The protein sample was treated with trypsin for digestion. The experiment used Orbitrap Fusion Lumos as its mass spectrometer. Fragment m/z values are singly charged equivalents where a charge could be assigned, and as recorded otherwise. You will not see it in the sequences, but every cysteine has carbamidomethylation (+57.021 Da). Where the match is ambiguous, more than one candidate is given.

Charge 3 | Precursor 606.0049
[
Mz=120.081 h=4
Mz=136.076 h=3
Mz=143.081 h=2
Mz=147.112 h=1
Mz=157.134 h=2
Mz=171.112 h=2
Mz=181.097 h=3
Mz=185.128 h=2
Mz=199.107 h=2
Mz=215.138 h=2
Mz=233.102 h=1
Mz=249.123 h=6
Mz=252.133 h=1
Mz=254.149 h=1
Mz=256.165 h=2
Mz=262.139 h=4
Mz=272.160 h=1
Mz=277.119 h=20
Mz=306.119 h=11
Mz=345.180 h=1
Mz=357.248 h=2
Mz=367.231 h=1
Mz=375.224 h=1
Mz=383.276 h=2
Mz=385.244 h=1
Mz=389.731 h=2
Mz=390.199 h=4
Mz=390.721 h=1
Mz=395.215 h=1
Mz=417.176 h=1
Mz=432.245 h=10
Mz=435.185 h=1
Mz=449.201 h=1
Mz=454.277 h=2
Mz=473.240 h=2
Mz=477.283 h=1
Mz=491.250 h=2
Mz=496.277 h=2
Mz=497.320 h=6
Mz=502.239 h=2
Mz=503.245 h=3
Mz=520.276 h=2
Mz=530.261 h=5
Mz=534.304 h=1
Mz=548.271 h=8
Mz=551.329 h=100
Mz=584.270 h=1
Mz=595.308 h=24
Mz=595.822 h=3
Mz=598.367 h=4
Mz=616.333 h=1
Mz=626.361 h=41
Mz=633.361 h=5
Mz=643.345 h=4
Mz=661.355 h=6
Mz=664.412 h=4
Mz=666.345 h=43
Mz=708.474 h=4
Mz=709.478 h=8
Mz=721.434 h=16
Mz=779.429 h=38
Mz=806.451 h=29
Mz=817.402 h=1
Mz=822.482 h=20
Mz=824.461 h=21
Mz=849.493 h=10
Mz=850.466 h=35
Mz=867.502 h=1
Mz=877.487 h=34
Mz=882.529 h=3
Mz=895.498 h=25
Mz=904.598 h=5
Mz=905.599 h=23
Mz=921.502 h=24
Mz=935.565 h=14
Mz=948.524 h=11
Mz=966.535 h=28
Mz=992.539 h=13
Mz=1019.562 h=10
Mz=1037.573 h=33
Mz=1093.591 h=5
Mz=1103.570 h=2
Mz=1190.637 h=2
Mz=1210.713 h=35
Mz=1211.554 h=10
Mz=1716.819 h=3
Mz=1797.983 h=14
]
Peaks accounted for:
147.112 y1
262.139 y2
375.224 y3
432.245 y4
595.308 y5
666.345 y6
779.429 y7
850.466 y8
921.502 y9
992.539 y10
1093.591 y11
1190.637 y12
595.822 y12++
383.276 b3
497.320 b4
626.361 b5
824.461 b7
895.498 b8
966.535 b9
1037.573 b10
806.451 b7-H2O
877.487 b8-H2O
948.524 b9-H2O
1019.562 b10-H2O
598.367 a5
867.502 a8
143.081 internal AA
157.134 internal AL-CO
171.112 internal GL
181.097 internal PT-H2O
185.128 internal AL
199.107 internal PT
256.165 internal AAL
449.201 internal YGLD
136.076 immonium Y
Top hit: RIINEPTAAALAYGLDK
Conf.: low, 50%
Not ruled out: RIINEPTAAAIAYGLDK [low, 50%]
Leucine and isoleucine cannot be told apart here.